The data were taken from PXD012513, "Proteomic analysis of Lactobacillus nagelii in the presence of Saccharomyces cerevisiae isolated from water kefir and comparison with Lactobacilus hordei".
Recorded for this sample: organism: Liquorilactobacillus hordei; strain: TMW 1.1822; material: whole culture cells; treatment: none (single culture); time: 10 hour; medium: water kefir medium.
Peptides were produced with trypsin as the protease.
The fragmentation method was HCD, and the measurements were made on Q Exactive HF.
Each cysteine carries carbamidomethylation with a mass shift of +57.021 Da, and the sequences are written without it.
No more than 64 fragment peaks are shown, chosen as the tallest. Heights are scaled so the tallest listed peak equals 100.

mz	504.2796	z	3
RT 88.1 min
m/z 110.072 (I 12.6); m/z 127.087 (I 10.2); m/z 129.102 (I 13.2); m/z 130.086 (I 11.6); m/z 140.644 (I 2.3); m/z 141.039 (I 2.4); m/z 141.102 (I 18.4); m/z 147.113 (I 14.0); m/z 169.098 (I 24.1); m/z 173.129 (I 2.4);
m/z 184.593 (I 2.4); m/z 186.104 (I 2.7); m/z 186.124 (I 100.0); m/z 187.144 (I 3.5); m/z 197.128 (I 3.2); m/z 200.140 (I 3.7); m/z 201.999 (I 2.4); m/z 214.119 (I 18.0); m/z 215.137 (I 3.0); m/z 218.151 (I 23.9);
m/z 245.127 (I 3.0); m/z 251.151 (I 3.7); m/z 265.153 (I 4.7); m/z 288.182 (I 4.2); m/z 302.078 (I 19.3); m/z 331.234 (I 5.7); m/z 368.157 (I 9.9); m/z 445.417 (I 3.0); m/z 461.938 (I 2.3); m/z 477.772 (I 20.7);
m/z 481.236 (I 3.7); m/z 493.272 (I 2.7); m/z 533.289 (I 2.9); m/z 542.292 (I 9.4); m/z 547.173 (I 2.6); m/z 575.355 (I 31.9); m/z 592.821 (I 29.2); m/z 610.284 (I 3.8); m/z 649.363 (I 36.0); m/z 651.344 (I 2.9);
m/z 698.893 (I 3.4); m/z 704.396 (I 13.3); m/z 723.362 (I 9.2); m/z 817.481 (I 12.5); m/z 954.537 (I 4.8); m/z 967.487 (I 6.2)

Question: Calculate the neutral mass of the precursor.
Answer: Multiplying (m/z − 1.00728) by 3 gives a neutral mass of 1509.817 Da.

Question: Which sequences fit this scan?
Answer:
1. NVITEHLEPFIAK | 99%

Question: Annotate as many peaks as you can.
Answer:
186.124: a2
649.363: y11^2
575.355: y5
592.821: y10^2
218.151: y2
477.772: y8^2
214.119: b2
147.113: y1
704.396: y6
129.102: y1-H2O
110.072: immonium H
817.481: y7
130.086: y1-NH3
368.157: internal TEH
542.292: y9^2
331.234: y3
954.537: y8
288.182: y5^2
251.151: internal HL
200.140: y2-H2O
187.144: internal IT-CO
698.893: y12^2
197.128: internal IT-H2O
215.137: internal IT
245.127: internal PF
533.289: y9-H2O^2